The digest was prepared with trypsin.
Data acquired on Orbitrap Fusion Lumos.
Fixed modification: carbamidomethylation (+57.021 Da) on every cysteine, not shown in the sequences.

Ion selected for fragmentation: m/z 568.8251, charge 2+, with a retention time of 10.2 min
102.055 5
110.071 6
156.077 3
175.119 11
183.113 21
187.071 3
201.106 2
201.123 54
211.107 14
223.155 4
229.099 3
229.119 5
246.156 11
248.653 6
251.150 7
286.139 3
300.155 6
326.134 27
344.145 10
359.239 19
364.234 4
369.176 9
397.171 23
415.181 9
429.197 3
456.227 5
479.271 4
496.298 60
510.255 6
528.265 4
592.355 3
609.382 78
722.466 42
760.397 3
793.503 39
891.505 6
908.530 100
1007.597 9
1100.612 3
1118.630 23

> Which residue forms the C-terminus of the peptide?
R (arginine).

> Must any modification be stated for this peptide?
None to report.

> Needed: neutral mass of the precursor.
1135.636 Da, from (m/z − 1.00728) × 2.

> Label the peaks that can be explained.
102.055 a1
110.071 immonium H
175.119 y1
187.071 DA internal
201.123 a2
211.107 b2-18
223.155 LH-28 internal
229.119 b2
246.156 y2
251.150 LH internal
286.139 VDA internal
300.155 DAL internal
326.134 b3-18
344.145 b3
359.239 y3
364.234 LLH internal
397.171 b4-18
415.181 b4
479.271 y4-17
496.298 y4
510.255 b5-18
528.265 b5
592.355 y5-17
609.382 y5
722.466 y6
760.397 b7-18
793.503 y7
908.530 y8
1007.597 y9

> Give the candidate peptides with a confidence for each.
- EVDALLHLAR (0.99)

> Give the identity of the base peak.
The m/z 908.530 peak is y8, meaning the last 8 residues (DALLHLAR), charge 1+.

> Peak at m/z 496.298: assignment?
That's y4 at m/z 496.298, in other words the last 4 residues (HLAR), charge 1+.

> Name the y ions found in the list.
y1, y2, y3, y4, y5, y6, y7, y8 and y9.

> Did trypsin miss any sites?
No.